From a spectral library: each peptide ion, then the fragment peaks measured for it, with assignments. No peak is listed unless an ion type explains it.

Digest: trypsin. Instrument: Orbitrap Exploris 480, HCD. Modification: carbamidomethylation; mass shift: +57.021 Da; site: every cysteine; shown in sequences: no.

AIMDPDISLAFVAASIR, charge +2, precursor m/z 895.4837
104.053/24% Imm-M
120.081/26% Imm-F
157.133/66% a2
175.119/22% y1
185.128/60% b2
316.165/8% b3
326.169/16% PDI internal
328.115/9% DPD internal
413.204/9% PDIS internal
431.197/13% b4
441.198/9% DPDI internal
446.272/15% y4
517.310/16% y5
616.377/15% y6
643.277/8% b6
680.387/8% y13^2+
763.445/31% y7
834.482/46% y8
947.567/26% y9
1034.597/87% y10
1147.675/18% y11
1262.716/17% y12
1359.764/100% y13
1474.798/25% y14
1605.844/20% y15
Match probability: 99%

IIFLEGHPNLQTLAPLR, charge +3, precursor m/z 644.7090
101.071/12% Imm-Q
102.055/9% Imm-E
110.071/17% Imm-H
120.081/100% Imm-F
175.119/15% y1
199.180/96% a2
227.175/43% b2
324.128/6% EGH internal
374.244/9% b3
385.257/11% y3
437.212/6% LEGH internal
456.293/14% y4
561.836/7% y10^2+
569.377/7% y5
714.394/5% y13-18^2+
723.394/9% y13^2+
779.944/8% y14^2+
780.440/11% y14^2+ 13C
798.482/7% y7
853.472/37% y15^2+
853.970/58% y15^2+ 13C
1122.662/52% y10
Match probability: 99%

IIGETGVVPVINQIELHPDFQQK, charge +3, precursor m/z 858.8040
120.081/4% Imm-F
129.102/4% y1-18
147.113/4% y1
159.077/3% TG internal
169.134/6% VP-28 internal
171.113/3% IG internal
187.071/6% GE internal
197.128/10% VP internal
199.180/100% a2
227.175/40% b2
258.144/19% y2-17
270.109/3% GET-18 internal
275.171/5% y2
284.197/15% b3
288.119/11% GET internal
300.155/10% IGE internal
310.210/5% PVI internal
345.141/4% GETG internal
357.215/6% TGVV internal
385.246/7% a4
413.241/12% b4
424.257/3% PVIN internal
486.294/3% a5
496.277/3% b5-18
498.254/3% y8-17^2+
514.289/4% b5
550.299/10% y4
552.314/6% PVINQ internal
571.310/4% b6
642.384/6% a7
652.369/4% b7-18
670.380/10% b7
748.882/5% y12^2+
751.441/3% b8-18
762.378/45% y6
769.448/8% b8
805.421/8% y13^2+
894.970/9% y15-17^2+
899.437/18% y7
903.482/93% y15^2+
944.501/3% y16-17^2+
953.014/31% y16^2+
1002.556/3% y17^2+
1012.525/9% y8
1031.064/12% y18^2+
1031.560/17% y18^2+ 13C
1081.588/14% y19^2+
1141.564/15% y9
1166.102/3% y21-17^2+
1174.615/19% y21^2+
1254.642/8% y10
1365.672/3% y11-17
1382.710/4% y11
1496.747/14% y12
1609.833/7% y13
1805.964/28% y15
Match probability: 99%